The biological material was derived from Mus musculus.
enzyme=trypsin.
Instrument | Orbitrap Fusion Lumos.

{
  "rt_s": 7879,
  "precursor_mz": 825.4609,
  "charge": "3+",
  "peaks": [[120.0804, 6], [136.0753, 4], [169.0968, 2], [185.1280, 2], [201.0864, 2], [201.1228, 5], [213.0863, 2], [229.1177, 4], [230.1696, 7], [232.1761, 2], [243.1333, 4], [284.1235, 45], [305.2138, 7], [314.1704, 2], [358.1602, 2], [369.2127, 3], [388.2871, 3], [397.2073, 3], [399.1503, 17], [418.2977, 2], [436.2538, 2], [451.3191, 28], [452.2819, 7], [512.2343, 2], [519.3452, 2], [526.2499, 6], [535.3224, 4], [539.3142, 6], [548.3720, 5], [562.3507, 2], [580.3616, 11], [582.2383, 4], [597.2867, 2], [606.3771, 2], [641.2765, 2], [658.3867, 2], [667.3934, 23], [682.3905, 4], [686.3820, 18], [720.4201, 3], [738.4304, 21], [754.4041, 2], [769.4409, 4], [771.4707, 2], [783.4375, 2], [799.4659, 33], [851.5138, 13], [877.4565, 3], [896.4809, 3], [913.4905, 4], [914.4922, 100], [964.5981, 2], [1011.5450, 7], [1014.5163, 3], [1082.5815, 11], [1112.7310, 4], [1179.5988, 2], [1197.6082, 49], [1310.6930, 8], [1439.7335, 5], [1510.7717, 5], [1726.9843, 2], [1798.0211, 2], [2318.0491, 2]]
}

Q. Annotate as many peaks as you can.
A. imm. F = 120.0804; internal PA = 169.0968; internal AI = 185.1280; internal EA = 201.0864; internal ID-CO = 201.1228; internal DP = 213.0863; internal ID = 229.1177; internal IE = 243.1333; internal DPA = 284.1235; intact tag = 305.2138; internal IEA = 314.1704; internal DIE = 358.1602; internal IDPA = 397.2073; internal DPAD = 399.1503; y1 = 451.3191; b1 = 452.2819; internal PADIE = 526.2499; b2 = 539.3142; y2-H2O = 562.3507; y2 = 580.3616; internal PADIEA = 597.2867; a3 = 658.3867; y3 = 667.3934; b3 = 686.3820; y4-H2O = 720.4201; y4 = 738.4304; a4 = 771.4707; b4 = 799.4659; y5 = 851.5138; b5-H2O = 896.4809; b5 = 914.4922; y6 = 964.5981; b6 = 1011.5450; b7 = 1082.5815; b8-H2O = 1179.5988; b8 = 1197.6082; b9 = 1310.6930; b10 = 1439.7335; b11 = 1510.7717

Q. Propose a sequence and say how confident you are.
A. [TMTpro]-FSFIDPADIEAIIASEK[TMTpro]
Confidence: 99%